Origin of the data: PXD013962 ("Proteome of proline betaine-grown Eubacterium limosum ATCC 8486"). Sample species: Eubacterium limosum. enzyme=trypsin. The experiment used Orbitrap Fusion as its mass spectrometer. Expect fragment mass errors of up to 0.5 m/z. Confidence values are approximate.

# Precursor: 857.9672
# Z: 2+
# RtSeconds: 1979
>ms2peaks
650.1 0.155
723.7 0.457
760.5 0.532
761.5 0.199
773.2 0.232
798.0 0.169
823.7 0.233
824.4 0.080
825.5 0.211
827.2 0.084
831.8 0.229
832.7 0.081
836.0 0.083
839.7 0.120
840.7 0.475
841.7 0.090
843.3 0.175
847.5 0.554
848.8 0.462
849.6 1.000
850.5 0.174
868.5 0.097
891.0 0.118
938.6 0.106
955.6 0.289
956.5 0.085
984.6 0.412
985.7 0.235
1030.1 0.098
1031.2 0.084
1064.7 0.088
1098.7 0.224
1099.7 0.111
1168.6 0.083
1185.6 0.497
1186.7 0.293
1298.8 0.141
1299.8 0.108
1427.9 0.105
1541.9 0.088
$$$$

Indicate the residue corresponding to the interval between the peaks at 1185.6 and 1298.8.
Spacing 113.2 -> leucine or isoleucine (L/I), residue mass 113.1.

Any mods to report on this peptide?
No.

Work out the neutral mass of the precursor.
1713.920 Da = 2 × (m/z − 1.00728).

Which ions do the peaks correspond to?
760.5 [y6], 847.5 [y7 +S], 984.6 [y8 +H], 1098.7 [y9 +N], 1185.6 [y10 +S], 1298.8 [y11 +L], 650.1 [y11++], 723.7 [y12++ +F], 773.2 [y13++ +V], 868.5 [b8], 955.6 [b9 +S], 1427.9 [b13], 1168.6 [y10-NH3], 938.6 [b9-NH3], 848.8 [precursor-H2O++], 761.5 [y6 iso1], 956.5 [b9 iso1], 985.7 [y8 iso1], 1099.7 [y9 iso1], 1186.7 [y10 iso1], 1299.8 [y11 iso1]

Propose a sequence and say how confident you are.
GLVFLSNHSPFEVIR (almost certain)

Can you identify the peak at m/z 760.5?
For m/z 760.5, the assignment is y6: the last 6 residues (PFEVIR), charge 1+.

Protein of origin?
inorganic diphosphatase (B2M23_08255, A0AAC9W335), residues 221 to 235 (not unique: other genes encoding it, 1).

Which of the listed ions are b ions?
b8, b9 and b13.

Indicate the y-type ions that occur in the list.
y6, y7, y8, y9, y10, y11, y12 and y13.